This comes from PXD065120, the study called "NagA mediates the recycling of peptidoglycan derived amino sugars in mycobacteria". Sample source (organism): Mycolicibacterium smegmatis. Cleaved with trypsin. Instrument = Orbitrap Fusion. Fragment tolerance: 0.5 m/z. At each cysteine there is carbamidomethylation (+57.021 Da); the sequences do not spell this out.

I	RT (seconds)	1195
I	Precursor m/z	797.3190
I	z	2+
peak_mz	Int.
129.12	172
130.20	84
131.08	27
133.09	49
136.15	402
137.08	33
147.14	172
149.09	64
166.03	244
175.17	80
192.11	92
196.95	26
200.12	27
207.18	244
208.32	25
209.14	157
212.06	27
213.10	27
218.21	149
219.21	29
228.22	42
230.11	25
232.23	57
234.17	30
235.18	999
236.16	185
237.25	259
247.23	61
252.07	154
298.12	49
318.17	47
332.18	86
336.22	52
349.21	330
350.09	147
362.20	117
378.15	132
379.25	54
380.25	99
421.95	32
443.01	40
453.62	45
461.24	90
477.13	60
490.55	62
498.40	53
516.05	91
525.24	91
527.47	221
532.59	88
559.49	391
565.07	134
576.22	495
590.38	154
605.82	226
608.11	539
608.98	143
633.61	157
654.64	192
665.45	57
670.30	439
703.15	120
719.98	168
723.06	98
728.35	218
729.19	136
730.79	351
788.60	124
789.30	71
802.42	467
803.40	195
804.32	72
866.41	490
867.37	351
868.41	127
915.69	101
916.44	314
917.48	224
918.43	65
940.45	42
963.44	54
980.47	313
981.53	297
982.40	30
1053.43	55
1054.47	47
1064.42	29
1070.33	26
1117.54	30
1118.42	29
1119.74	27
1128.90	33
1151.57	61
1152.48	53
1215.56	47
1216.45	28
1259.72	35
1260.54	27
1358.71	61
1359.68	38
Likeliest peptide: YTDPHNPDEM[Oxidation]CAK [confident, 99%]
Monoisotopic mass: 1592.6235 Da
Mass error: -0.1 ppm
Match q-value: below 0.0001
From protein: Leucine--tRNA ligase (leuS, A0R7H5)
Residues: 604-616
Residues whose order the peaks leave open: Y1-T2, P7-D8
Explained peaks:
129.12 y1-H2O
147.14 y1
200.12 y2-H2O
218.21 y2
237.25 a2
247.23 b2-H2O
362.20 b3-H2O
378.15 y3
380.25 b3
477.13 b4
525.24 y4
559.49 y9^2
608.11 y10^2
665.45 y11^2
728.35 b6
788.60 precursor-H2O^2
866.41 y7
867.37 y7 iso1
940.45 b8
963.44 y8-NH3
980.47 y8
1117.54 y9